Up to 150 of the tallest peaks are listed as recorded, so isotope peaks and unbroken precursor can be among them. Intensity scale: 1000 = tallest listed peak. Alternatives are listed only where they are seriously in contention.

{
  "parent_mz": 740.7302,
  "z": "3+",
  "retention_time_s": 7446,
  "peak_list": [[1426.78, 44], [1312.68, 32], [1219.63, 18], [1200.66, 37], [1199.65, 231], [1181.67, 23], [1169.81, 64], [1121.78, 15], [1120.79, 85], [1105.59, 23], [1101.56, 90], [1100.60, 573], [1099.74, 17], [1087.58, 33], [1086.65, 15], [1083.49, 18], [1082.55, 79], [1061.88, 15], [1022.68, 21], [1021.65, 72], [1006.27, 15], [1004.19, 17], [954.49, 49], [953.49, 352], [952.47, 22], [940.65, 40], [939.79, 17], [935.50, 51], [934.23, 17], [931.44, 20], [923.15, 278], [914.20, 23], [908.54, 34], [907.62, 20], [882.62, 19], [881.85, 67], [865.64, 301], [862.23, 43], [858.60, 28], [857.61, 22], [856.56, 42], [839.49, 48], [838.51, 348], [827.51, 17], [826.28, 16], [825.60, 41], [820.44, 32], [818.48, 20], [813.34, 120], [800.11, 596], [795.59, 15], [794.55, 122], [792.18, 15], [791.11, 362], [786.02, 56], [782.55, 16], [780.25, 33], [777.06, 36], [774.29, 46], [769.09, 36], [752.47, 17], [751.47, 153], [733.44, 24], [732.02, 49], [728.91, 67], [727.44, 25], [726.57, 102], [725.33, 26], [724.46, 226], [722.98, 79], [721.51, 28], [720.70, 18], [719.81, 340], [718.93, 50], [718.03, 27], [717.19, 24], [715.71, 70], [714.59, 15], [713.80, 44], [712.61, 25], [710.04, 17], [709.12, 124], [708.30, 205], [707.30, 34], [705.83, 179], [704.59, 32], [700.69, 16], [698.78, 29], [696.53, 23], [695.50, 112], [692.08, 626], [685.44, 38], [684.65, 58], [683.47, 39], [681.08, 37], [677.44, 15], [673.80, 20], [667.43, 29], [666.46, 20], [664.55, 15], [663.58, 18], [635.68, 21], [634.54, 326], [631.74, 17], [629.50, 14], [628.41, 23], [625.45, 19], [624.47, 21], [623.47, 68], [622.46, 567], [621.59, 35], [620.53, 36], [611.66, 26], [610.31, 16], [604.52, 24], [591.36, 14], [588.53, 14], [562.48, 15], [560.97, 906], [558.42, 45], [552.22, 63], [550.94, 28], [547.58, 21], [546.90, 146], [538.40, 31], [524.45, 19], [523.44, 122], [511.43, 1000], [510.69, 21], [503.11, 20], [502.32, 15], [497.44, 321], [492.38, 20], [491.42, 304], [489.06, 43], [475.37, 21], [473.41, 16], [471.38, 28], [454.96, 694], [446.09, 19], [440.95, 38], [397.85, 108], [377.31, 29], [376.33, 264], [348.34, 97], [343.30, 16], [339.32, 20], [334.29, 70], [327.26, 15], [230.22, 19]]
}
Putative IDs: {"[TMT6plex]-LQSHVNIVFDSEMDK[TMT6plex]": 0.99}
Modified residues: a TMT 6/10/11-plex tag on the N-terminus and a TMT 6/10/11-plex tag on K15; Elemental formula: C92[13C]8H160N22[15N]2O30S; Theoretical neutral mass: 2219.1662 Da; Cleavages seen: 13 of 14; Organism: Homo sapiens; Measured neutral mass: 2219.169 Da; Order taken from the database: L1-Q2
Interpreted peaks: 376.33 y_1+; 491.42 y_2+; 622.46 y_3+; 751.47 y_4+; 838.51 y_5+; 953.49 y_6+; 1100.60 y_7+; 550.94 y_7++; 1199.65 y_8+; 1312.68 y_9+; 1426.78 y_10+; 471.38 b_2+; 558.42 b_3+; 695.50 b_4+; 348.34 b_4++; 794.55 b_5+; 397.85 b_5++; 908.54 b_6+; 454.96 b_6++; 1021.65 b_7+; 511.43 b_7++; 1120.79 b_8+; 560.97 b_8++; 634.54 b_9++; 692.08 b_10++; 800.11 b_12++; 865.64 b_13++; 923.15 b_14++; 733.44 y_4-H2O+; 820.44 y_5-H2O+; 935.50 y_6-H2O+; 726.57 b_11-H2O++; 791.11 b_12-H2O++; 377.31 y_1+ isotope; 492.38 y_2+ isotope; 623.47 y_3+ isotope; 696.53 b_4+ isotope; 752.47 y_4+ isotope; 795.59 b_5+ isotope; 839.49 y_5+ isotope; 954.49 y_6+ isotope; 1022.68 b_7+ isotope; 1101.56 y_7+ isotope; 1121.78 b_8+ isotope; 1200.66 y_8+ isotope

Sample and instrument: The sample derives from Homo sapiens. Sample details: run type: fraction series; strain: Jurkat; material: cells; health: T-cell acute lymphoblastic leukemia cell line; time: 4 hours; tmt channels: vehicle (DMSO) x3, ALV1 1 µM, ALV2 1 µM; fraction: 24. Protease used: trypsin. Precursors were fragmented using CID; instrument: Orbitrap Fusion Lumos. MS2 resolution: low (0.5 m/z tolerance).